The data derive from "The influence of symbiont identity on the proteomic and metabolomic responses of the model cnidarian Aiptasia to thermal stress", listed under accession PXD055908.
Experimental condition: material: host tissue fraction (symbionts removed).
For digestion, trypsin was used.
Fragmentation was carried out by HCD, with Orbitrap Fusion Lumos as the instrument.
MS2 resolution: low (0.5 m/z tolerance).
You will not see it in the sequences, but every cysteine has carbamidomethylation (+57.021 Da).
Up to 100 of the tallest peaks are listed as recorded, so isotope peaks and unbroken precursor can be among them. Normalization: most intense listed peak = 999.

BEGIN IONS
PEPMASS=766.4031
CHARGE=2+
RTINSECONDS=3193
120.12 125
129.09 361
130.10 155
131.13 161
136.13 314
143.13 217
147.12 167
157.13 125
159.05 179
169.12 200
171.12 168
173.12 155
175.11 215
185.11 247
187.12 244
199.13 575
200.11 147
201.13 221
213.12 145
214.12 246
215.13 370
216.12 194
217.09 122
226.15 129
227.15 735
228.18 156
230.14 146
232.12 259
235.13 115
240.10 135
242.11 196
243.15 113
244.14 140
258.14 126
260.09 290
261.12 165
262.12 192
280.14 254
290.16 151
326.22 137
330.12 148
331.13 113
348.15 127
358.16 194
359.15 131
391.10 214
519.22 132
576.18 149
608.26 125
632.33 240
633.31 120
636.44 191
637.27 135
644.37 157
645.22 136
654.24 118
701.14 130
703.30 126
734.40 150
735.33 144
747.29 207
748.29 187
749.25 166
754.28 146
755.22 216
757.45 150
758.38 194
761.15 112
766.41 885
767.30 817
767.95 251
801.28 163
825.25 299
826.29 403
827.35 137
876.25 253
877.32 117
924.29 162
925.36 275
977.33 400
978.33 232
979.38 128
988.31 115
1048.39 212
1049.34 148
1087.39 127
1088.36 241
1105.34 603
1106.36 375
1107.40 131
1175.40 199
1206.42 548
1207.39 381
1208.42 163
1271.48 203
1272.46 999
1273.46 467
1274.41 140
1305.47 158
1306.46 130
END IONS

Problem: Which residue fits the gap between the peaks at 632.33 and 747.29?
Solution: The residue matching the gap of 114.96 is aspartate (D), residue mass 115.03.

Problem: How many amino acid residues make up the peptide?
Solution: 14 residues long.

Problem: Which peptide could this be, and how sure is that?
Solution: LLVTGATEDLQESR (0.99)

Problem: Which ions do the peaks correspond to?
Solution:
m/z 175.11: y1
m/z 199.13: a2
m/z 227.15: b2
m/z 262.12: y2
m/z 326.22: b3
m/z 391.10: y3
m/z 519.22: y4
m/z 632.33: y5
m/z 633.31: y5 13C
m/z 747.29: y6
m/z 757.45: precursor-H2O 2+
m/z 876.25: y7
m/z 877.32: y7 13C
m/z 977.33: y8
m/z 978.33: y8 13C
m/z 1048.39: y9
m/z 1049.34: y9 13C
m/z 1087.39: y10-H2O
m/z 1088.36: y10-NH3
m/z 1105.34: y10
m/z 1106.36: y10 13C
m/z 1206.42: y11
m/z 1207.39: y11 13C
m/z 1305.47: y12
m/z 1306.46: y12 13C

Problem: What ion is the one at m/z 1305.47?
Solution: m/z 1305.47 is assigned as y12, that is, the last 12 residues (VTGATEDLQESR), charge 1+.

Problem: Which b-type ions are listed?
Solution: b2 and b3.